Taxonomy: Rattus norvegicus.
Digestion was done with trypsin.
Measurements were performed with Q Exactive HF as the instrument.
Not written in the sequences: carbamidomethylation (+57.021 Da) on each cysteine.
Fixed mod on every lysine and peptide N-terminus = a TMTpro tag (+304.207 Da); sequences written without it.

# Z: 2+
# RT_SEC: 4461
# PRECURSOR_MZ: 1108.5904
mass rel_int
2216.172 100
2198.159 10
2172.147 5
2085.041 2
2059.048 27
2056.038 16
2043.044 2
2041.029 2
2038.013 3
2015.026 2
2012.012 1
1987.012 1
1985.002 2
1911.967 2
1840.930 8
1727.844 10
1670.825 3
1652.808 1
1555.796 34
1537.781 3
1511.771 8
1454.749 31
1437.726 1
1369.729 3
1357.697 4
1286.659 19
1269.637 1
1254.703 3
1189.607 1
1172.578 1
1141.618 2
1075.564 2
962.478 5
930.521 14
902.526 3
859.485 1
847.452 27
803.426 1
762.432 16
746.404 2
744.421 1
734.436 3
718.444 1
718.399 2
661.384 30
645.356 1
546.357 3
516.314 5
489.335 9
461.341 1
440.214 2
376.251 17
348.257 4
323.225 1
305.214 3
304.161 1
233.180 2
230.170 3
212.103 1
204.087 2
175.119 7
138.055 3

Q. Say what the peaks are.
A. 175.12 = y1 +R; 304.16 = y2 +E; 516.31 = y4 +LV; 645.36 = y5 +E; 746.40 = y6 +T; 847.45 = y7 +T; 962.48 = y8 +D; 1075.56 = y9 +I; 1189.61 = y10 +N; 1286.66 = y11 +P; 1357.70 = y12 +A; 1454.75 = y13 +P; 1555.80 = y14 +T; 1670.83 = y15 +D; 1727.84 = y16 +G; 1840.93 = y17 +L; 376.25 = b1 +A; 489.34 = b2 +L; 546.36 = b3 +G; 661.38 = b4 +D; 762.43 = b5 +T; 859.49 = b6 +P; 930.52 = b7 +A; 1141.62 = b9 +PN; 1254.70 = b10 +I; 1369.73 = b11 +D; 1172.58 = y10-NH3; 1269.64 = y11-NH3; 1437.73 = y13-NH3; 1537.78 = y14-H2O; 1652.81 = y15-H2O; 744.42 = b5-H2O; 348.26 = a1; 461.34 = a2; 734.44 = a5; 902.53 = a7; 2216.17 = precursor; 212.10 = int. PN; 440.21 = int. PNID; 305.21 = tag ion

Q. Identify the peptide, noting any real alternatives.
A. ALGDTPAPNIDTTELVER (0.99)

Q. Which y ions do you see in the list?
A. y1, y2, y4, y5, y6, y7, y8, y9, y10, y11, y12, y13, y14, y15, y16 and y17.